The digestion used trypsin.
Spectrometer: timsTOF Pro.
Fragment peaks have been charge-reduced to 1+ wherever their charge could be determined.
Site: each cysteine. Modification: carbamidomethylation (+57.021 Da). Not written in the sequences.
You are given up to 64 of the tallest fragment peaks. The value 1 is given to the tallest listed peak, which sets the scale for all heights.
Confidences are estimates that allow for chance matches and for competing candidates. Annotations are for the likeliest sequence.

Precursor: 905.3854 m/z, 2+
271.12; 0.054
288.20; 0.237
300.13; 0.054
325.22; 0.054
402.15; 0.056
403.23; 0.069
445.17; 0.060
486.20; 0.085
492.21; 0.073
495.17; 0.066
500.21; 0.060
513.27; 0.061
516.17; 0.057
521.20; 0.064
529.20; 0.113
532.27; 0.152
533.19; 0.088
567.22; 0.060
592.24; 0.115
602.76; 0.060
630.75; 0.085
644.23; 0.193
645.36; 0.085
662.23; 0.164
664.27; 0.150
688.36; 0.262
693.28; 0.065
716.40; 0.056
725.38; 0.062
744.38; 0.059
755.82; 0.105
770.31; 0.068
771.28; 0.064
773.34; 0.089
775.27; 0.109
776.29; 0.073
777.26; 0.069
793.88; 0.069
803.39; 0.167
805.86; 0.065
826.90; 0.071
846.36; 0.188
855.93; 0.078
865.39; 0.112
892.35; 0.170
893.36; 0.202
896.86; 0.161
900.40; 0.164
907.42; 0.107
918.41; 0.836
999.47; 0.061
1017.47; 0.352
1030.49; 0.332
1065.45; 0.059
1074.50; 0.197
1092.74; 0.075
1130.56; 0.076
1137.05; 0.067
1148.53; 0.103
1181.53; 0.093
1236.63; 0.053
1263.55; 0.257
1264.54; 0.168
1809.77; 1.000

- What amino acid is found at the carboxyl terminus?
  Arginine [R].

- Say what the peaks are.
  288.20 [y2]; 403.23 [y3]; 532.27 [y4]; 688.36 [y6]; 803.39 [y7]; 918.41 [y8]; 1017.47 [y9]; 1148.53 [y10]; 1263.55 [y11]; 662.23 [b6]; 892.35 [b8]; 900.40 [y8-H2O]; 999.47 [y9-H2O]; 529.20 [b5-H2O]; 644.23 [b6-H2O]; 775.27 [b7-H2O]; 896.86 [prec-NH3 2+]; 1809.77 [prec]

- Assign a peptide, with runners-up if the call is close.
  1) EAAQM(ox)DMVN(deam)DGVEDLR - 99%

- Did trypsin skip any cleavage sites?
  No missed sites.

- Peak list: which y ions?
  y2, y3, y4, y6, y7, y8, y9, y10 and y11.